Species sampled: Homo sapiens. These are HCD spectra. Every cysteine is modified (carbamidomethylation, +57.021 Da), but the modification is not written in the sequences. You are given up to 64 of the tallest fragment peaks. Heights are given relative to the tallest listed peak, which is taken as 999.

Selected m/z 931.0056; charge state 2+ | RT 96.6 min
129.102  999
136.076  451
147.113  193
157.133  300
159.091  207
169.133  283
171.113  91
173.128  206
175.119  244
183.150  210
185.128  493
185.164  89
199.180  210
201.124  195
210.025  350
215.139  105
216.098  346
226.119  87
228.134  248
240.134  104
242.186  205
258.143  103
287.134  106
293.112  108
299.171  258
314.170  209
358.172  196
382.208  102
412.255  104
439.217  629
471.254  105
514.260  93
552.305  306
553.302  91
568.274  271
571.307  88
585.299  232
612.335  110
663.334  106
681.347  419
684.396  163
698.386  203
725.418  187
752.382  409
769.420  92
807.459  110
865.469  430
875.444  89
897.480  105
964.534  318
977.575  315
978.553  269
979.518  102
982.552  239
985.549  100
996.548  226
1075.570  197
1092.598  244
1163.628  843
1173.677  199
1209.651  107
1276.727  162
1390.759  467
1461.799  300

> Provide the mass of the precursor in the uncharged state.
Computed: 1859.997 Da. Method: (m/z − 1.00728) × 2.

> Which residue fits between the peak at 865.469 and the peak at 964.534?
It works out to 99.065, which fits valine (V) (residue mass 99.068).

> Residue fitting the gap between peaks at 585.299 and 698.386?
The difference is 113.087, which corresponds to leucine or isoleucine (L/I), residue mass 113.084.

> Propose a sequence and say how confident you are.
LASQANIAQVLAELKEY
Probability: 99%

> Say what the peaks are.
{"439.217": "y3 +KEY", "552.305": "y4 +L", "681.347": "y5 +E", "752.382": "y6 +A", "865.469": "y7 +L", "964.534": "y8 +V", "1092.598": "y9 +Q", "1163.628": "y10 +A", "1276.727": "y11 +I", "1390.759": "y12 +N", "1461.799": "y13 +A", "185.128": "b2 +LA", "471.254": "b5 +SQA", "585.299": "b6 +N", "698.386": "b7 +I", "769.420": "b8 +A", "897.480": "b9 +Q", "996.548": "b10 +V", "293.112": "y2-H2O", "663.334": "y5-H2O", "1075.570": "y9-NH3", "382.208": "b4-H2O", "568.274": "b6-NH3", "979.518": "b10-NH3", "157.133": "a2", "216.098": "internal SQ", "228.134": "internal NI", "240.134": "internal KE-H2O", "242.186": "internal LK", "258.143": "internal KE", "287.134": "internal ASQ", "299.171": "internal ANI", "314.170": "internal LAE", "358.172": "internal ASQA", "412.255": "internal IAQV", "136.076": "Imm-Y"}

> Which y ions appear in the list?
y3, y4, y5, y6, y7, y8, y9, y10, y11, y12 and y13.

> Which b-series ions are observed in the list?
b2, b5, b6, b7, b8, b9 and b10.

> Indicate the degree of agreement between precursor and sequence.
Using the theoretical m/z of 931.0069, one obtains an error of -1.4 ppm.